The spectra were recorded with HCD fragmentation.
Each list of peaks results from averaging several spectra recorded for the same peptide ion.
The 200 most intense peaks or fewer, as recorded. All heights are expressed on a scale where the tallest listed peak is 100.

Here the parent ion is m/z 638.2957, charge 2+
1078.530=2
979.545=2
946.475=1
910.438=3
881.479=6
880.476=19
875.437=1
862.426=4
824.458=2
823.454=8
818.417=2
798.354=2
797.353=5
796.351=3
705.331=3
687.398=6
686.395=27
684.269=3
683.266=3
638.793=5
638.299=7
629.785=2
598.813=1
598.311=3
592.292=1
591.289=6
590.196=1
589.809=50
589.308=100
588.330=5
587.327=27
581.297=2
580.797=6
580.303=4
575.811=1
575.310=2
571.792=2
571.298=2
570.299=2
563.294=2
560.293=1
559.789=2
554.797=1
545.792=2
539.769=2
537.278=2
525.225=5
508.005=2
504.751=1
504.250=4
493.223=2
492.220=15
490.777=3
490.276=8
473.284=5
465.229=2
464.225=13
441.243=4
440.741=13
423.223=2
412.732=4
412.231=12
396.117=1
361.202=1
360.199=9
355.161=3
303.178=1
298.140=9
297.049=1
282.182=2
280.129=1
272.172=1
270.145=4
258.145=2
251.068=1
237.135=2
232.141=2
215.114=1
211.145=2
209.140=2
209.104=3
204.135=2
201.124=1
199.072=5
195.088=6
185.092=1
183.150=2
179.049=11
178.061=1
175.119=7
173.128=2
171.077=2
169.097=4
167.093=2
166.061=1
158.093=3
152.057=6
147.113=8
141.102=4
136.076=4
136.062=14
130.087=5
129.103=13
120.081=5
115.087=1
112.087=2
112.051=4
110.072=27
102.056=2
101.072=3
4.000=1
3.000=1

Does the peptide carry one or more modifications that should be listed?
Yes, it carries phosphorylation on S1.

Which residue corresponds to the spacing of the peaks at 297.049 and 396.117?
The gap equals 99.068 and corresponds to valine (V), which has a residue mass of 99.068.

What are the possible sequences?
1. S[+79.9663]EVGHVNLGAGR (99%)

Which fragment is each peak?
589.31 parent-H3PO4++
589.81 parent-H3PO4++ iso1
686.40 y7
587.33 y6
110.07 imm. H
880.48 y9
492.22 b5-H3PO4
440.74 y9++
412.23 y8++
360.20 y4
298.14 b3-H3PO4
490.28 y10++
823.45 y8
638.30 parent++
175.12 y1
687.40 y7 iso1
591.29 b6-H3PO4
881.48 y9 iso1
195.09 int. GH
638.79 parent++ iso1
473.28 y5
588.33 y6 iso1
199.07 b2-H3PO4
441.24 y9++ iso1
412.73 y8++ iso1
355.16 b4-H3PO4
490.78 y10++ iso1
158.09 y1-NH3
705.33 b7-H3PO4
167.09 int. GH-CO
232.14 y2
818.42 b8-H3PO4
493.22 b5-H3PO4 iso1
112.09 imm. R-NH3
102.06 imm. E
237.14 int. HV
629.79 parent-NH3++
824.46 y8 iso1
209.14 int. HV-CO
979.55 y10
545.79 y11-H2O++
570.30 y6-NH3
554.80 y11++
215.11 y2-NH3
297.05 b2
590.20 b5
303.18 y3
875.44 b9-H3PO4
592.29 b6-H3PO4 iso1
946.48 b10-H3PO4
396.12 b3
361.20 y4 iso1